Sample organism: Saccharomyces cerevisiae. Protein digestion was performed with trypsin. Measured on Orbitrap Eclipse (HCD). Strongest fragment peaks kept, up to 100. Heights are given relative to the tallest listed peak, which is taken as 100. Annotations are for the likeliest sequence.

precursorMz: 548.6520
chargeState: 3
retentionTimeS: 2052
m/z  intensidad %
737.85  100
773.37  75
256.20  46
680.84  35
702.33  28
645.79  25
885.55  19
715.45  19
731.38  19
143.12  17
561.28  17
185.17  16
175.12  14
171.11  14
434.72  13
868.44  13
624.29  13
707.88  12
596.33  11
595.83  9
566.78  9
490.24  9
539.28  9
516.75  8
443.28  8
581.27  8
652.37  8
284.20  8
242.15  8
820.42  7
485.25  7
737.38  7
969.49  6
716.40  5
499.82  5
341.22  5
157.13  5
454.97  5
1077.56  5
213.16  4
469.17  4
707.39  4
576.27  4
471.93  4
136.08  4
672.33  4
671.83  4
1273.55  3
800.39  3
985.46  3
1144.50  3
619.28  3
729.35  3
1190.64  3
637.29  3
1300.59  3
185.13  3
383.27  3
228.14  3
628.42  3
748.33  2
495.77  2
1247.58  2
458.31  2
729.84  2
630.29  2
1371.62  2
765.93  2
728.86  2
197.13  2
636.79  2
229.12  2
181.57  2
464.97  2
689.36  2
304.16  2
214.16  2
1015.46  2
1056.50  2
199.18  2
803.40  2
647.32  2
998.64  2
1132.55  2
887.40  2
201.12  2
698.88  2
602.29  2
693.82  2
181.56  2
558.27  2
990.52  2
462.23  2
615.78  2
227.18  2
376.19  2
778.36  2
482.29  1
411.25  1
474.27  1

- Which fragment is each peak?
  143.12: imm. K(ac), 175.12: y1, 185.17: a2, 213.16: b2, 341.22: b3, 411.25: y3, 482.29: y4, 495.77: y8++, 539.28: y9++, 595.83: y10++, 596.33: y5, 652.37: y11++, 707.39: y12-H2O++, 707.88: y12-NH3++, 716.40: y12++, 765.93: y13++, 803.40: y7-NH3, 820.42: y7, 990.52: y8, 1077.56: y9, 1190.64: y10

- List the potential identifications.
  IVQLLSK(ac)SHNAHVR
Assignment confidence: 0.99

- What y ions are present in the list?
  y1, y3, y4, y5, y7, y8, y9, y10, y11, y12 and y13.

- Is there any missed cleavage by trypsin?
  It has none.